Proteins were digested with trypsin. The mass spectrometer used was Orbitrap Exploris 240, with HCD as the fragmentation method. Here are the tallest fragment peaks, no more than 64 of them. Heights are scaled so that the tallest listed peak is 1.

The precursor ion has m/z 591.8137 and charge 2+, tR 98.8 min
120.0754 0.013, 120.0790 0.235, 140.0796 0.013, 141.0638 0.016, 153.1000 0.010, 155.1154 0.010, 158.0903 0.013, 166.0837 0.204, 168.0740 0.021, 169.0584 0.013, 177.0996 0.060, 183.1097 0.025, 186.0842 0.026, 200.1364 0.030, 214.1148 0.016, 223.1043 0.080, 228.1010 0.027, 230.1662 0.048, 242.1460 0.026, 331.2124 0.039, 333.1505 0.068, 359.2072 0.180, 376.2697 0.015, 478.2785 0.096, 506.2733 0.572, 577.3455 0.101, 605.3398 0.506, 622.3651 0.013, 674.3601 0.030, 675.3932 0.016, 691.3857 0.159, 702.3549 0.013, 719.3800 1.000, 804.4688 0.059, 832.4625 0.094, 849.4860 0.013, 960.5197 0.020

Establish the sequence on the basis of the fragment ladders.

The precursor appears at m/z 591.8137 with charge 2+; its neutral mass is 1181.613 Da.

b series, read from the N-terminus, starting from a proton (1.007):
b1 359.2072: +358.1999 = E with the terminal +229.16
b2 506.2733: +147.0661 = F
b3 605.3398: +99.0665 = V
b4 719.3800: +114.0402 = N
b5 832.4625: +113.0825 = L/I
b6 960.5197: +128.0572 = Q
Step from the final b ion to the whole peptide (MH+ - H2O): 204.09 = a gap consistent with F + G

Combined: [+229.1629]-EFVNLQ(204.09 Da). These steps give only the mass of each gap. Each L may be isoleucine.

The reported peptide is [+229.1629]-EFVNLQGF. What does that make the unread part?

Gap 204.09 -> GF (204.090)
Its calculated mass is 1181.628 Da, and the precursor gives 1181.613.

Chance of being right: 99%
What each peak is: y1+ (166.0837), y2+ (223.1043), b1+ (359.2072), b2+ (506.2733), b3+ (605.3398), b4+ (719.3800), b5+ (832.4625), b6+ (960.5197), y3-H2O+ (333.1505), b4-NH3+ (702.3549), a1+ (331.2124), a2+ (478.2785), a3+ (577.3455), a4+ (691.3857), a5+ (804.4688), internal QG-CO (158.0903), internal QG (186.0842), internal VN (214.1148), internal LQ (242.1460), F immonium (120.0790), cleaved tag (230.1662)